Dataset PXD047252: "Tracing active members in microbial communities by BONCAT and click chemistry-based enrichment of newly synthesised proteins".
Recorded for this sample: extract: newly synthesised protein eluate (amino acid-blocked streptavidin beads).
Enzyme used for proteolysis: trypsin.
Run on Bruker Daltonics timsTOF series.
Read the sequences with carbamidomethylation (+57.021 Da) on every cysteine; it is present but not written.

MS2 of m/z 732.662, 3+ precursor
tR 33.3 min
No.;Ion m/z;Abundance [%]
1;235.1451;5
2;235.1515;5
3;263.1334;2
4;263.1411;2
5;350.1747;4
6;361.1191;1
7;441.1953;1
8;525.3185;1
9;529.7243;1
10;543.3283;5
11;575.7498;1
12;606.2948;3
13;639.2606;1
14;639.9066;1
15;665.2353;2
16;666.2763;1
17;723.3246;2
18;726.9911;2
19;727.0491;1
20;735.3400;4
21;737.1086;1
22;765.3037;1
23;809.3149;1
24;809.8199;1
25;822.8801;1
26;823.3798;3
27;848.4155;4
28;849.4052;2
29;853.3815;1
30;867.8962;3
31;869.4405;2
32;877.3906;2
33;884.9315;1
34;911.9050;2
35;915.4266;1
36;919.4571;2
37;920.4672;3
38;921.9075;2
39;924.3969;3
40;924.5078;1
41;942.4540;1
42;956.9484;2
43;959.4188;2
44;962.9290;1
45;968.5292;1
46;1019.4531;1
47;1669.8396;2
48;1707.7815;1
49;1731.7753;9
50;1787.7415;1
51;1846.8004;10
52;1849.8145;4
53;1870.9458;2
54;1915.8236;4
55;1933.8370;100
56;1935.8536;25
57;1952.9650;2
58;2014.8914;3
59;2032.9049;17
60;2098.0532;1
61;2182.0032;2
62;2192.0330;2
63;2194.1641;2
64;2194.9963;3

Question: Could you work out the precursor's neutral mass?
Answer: It comes to 2194.964 Da, via (m/z − 1.00728) × 3.

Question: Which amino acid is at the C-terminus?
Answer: It is lysine (K).

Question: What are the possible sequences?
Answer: YVSDSFRDCFALECEAVK (confident)

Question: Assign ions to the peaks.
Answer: 235.1451 = a2 | 263.1411 = b2 | 350.1747 = b3 | 361.1191 = int(CEA) | 606.2948 = y5 | 639.2606 = b10^2+ | 666.2763 = b11-NH3^2+ | 726.9911 = p-NH3^3+ | 735.3400 = y6 | 822.8801 = y13^2+ | 823.3798 = y13^2+ M+1 | 848.4155 = y7 | 919.4571 = y8 | 1731.7753 = y14 | 1846.8004 = y15 | 1915.8236 = y16-H2O | 1933.8370 = y16 | 2014.8914 = y17-H2O | 2032.9049 = y17